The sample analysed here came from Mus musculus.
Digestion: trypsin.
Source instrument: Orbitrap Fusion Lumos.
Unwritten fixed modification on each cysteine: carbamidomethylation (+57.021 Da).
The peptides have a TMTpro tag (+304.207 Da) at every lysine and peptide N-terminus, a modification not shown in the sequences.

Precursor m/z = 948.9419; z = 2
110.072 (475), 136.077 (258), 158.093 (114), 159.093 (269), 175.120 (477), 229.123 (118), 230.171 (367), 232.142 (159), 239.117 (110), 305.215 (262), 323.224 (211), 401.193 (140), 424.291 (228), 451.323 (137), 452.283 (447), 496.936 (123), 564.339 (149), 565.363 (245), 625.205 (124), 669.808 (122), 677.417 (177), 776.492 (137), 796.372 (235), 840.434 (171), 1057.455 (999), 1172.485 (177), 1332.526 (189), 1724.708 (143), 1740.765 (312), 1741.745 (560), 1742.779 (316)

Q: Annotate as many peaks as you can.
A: {"imm(Y)": 136.077, "y1-NH3+": 158.093, "imm(W)": 159.093, "y1+": 175.120, "y2+": 232.142, "intact tag": 305.215, "y3-NH3+": 401.193, "a1+": 424.291, "b1+": 452.283, "b2+": 565.363, "y7+": 796.372, "b4+": 840.434, "y9+": 1057.455, "y10+": 1172.485, "y11+": 1332.526}

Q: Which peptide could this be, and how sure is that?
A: FICDCTGTGYWGR (confidence 99%)

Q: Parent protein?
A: Neurexin-3 (Nrxn3, Q6P9K9), residues 665 to 677; it is shared, with other genes numbering 1.

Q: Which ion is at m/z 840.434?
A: The peak at m/z 840.434 belongs to b4+, i.e. the first 4 residues (FICD), charge 1+.

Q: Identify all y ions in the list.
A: y1, y2, y7, y9, y10 and y11.